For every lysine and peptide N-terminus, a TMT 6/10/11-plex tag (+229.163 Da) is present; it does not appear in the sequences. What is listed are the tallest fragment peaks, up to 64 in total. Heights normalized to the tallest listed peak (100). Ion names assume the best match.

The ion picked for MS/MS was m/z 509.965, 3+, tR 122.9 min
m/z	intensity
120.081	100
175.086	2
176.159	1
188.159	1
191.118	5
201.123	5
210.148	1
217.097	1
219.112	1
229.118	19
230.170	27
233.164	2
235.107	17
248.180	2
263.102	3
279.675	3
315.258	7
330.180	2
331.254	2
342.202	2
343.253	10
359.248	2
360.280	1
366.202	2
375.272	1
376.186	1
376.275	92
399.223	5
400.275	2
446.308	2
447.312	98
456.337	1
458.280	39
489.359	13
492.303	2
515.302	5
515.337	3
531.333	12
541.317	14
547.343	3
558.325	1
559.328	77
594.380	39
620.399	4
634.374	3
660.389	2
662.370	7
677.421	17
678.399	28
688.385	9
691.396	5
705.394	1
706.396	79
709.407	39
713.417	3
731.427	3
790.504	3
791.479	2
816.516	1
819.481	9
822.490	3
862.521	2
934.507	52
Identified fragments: 120.081 imm. F, 447.312 y2, 376.275 y1, 706.396 b4, 559.328 b3, 934.507 b6, 458.280 b2, 594.380 y3, 709.407 y4, 678.399 a4, 230.170 intact tag, 229.118 internal-LD, 235.107 internal-DF-CO, 541.317 b3-H2O, 531.333 a3, 343.253 b1, 688.385 b4-H2O, 819.481 b5, 315.258 a1, 191.118 internal-FA-CO, 691.396 y4-H2O, 201.123 internal-LD-CO, 822.490 y5, 263.102 internal-DF, 359.248 y1-NH3, 376.186 internal-FLD, 219.112 internal-FA
Match: IDTFLDFAK
Probability: 99%
Modified residues: only the fixed ones
Intensity explained: 88%
Bonds covered: 8 of 8
Source protein: Alpha-mannosidase (LManII, Q9VKV1)
Position in protein: 276-284
Residues the ladder does not order: none

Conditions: The specimen is from Drosophila melanogaster. Thoraces (50 per sample) homogenised in 8 M urea, LysC/trypsin digestion, TMT 10-plex labelling, pooled, basic pH reverse-phase fractionation, acidic pH C18 nanoLC-MS/MS on Orbitrap Fusion, data-dependent HCD. The sample: run type: fraction series; strain: w1118; material: thorax (skeletal muscle), male; mixed conditions: age 1 week and 8 weeks; fraction: 7. Proteolytic enzyme: trypsin. Acquisition details: instrument Orbitrap Fusion, fragmentation HCD.